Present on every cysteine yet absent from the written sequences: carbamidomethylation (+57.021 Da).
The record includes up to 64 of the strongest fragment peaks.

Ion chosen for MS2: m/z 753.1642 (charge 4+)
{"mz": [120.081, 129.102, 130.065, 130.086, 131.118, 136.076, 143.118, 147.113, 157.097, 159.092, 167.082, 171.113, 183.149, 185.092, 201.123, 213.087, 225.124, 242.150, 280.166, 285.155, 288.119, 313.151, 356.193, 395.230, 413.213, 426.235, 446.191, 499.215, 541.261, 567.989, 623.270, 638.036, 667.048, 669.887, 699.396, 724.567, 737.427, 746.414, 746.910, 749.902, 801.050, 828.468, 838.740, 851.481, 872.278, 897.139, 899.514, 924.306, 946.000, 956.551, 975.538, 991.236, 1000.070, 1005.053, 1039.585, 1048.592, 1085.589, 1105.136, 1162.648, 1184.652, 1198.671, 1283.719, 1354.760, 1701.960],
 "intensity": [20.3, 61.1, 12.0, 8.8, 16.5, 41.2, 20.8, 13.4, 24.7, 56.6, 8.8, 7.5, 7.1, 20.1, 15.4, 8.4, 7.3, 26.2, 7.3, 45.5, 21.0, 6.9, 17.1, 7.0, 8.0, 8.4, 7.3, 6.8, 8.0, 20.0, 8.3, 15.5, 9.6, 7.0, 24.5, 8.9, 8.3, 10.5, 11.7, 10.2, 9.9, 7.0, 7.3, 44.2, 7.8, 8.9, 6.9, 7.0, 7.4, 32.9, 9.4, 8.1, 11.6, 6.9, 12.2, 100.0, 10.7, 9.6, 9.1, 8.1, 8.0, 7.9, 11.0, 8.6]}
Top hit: (carb)-LQAGTTADLPSPLPLHAVVWAPRADNKK (confidence 85%) / anything else (confidence 15%)
Error: +2.7 ppm
Bond coverage: 18 of 27
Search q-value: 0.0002
Protein match: Protein purity of essence (LOC113494523, A0A7E5VK81)
Taxon: Trichoplusia ni
Precursor neutral mass: 3008.628 Da
Stretches of unproven order: T5-A7, P12-L13, P14-L15, P22-K27
Ion assignments: 147.113 y1 | 828.468 y7 | 899.514 y8 | 1085.589 y9 | 1184.652 y10 | 1283.719 y11 | 1354.760 y12 | 746.414 y13^2 | 1701.960 y15 | 851.481 y15^2 | 567.989 y15^3 | 956.551 y17^2 | 638.036 y17^3 | 1000.070 y18^2 | 667.048 y18^3 | 1048.592 y19^2 | 699.396 y19^3 | 1105.136 y20^2 | 1162.648 y21^2 | 157.097 b1 | 285.155 b2 | 356.193 b3 | 413.213 b4 | 130.086 y1-NH3 | 1039.585 y19-H2O^2 | 129.102 a1 | 143.118 int(AV-CO) | 167.082 int(PS-H2O) | 171.113 int(AV) | 185.092 int(PS) | 288.119 int(TAD) | 395.230 int(LPSP) | 159.092 imm(W) | 746.910 y13^2 iso1

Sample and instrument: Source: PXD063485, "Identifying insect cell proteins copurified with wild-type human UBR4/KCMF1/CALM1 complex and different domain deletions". The sample was sourced from Trichoplusia ni. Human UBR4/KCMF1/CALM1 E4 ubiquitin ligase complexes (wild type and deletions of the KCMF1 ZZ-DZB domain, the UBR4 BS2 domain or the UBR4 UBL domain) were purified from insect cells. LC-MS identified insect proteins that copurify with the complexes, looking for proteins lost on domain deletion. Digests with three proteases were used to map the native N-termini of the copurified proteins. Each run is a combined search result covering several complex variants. Recorded for this sample: strain: High Five cells; material: purified recombinant human UBR4/KCMF1/CALM1 complex with copurified insect proteins; extract: HisTrap affinity and size-exclusion purification. The digest was prepared with trypsin. Data were collected with HCD fragmentation on Orbitrap Exploris 480.